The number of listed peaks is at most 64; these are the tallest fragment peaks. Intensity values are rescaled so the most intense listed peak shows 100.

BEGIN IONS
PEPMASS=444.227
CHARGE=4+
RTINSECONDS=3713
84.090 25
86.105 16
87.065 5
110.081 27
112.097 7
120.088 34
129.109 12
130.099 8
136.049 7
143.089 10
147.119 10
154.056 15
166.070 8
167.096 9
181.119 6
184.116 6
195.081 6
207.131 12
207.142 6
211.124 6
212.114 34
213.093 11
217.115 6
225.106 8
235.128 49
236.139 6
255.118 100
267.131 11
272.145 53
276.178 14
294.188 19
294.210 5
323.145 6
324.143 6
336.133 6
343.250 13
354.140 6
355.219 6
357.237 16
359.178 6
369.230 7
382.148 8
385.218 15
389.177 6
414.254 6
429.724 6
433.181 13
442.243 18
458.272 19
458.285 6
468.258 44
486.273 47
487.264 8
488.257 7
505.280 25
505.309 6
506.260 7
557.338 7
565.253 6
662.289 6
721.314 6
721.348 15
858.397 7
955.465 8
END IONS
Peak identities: 505.280 [y4]; 721.348 [y6]; 858.397 [y7]; 955.465 [y8]; 385.218 [b3]; 486.273 [b4]; 487.264 [y4-18]; 488.257 [y4-17]; 468.258 [b4-18]; 235.128 [b4-17^2]; 458.272 [a4]; 354.140 [internal HSE]; 662.289 [internal PHSEPN]
Candidates, best first:
1. DRLTVSM(ox)PHSEPNFK (fairly high)
Molecular formula: C76H120N22O25S | Matched intensity: 28% | Bonds covered: 6 of 14 | Protein match: Urease accessory protein UreE (ureE, A0A1Q9JC52) | Location: 147-161 | Species: Helicobacter pylori | Measured neutral mass: 1772.879 Da

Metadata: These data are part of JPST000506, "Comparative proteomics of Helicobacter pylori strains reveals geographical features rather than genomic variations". Recorded for this sample: organism: Helicobacter pylori. The protease used was trypsin.